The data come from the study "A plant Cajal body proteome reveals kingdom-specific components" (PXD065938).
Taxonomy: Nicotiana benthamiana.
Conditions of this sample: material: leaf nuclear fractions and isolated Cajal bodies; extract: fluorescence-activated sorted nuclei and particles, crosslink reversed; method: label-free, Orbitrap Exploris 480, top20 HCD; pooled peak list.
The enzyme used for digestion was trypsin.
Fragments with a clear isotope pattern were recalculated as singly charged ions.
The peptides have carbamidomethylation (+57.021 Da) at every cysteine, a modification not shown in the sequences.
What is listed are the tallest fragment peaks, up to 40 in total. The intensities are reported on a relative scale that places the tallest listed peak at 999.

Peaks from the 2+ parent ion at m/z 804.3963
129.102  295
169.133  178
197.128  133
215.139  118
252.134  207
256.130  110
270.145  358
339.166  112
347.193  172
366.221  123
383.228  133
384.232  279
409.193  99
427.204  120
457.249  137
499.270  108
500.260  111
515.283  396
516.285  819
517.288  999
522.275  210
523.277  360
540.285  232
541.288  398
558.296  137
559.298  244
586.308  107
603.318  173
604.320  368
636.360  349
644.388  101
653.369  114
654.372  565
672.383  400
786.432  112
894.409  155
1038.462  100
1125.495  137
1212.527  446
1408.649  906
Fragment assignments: 1408.649 -> y13; 1212.527 -> y11; 894.409 -> y7; 1125.495 -> y10; 1038.462 -> y9
Assignment: AKPVSSGSPW(kyn)YGPDR
How sure: 35%
Precursor neutral mass: 1606.778 Da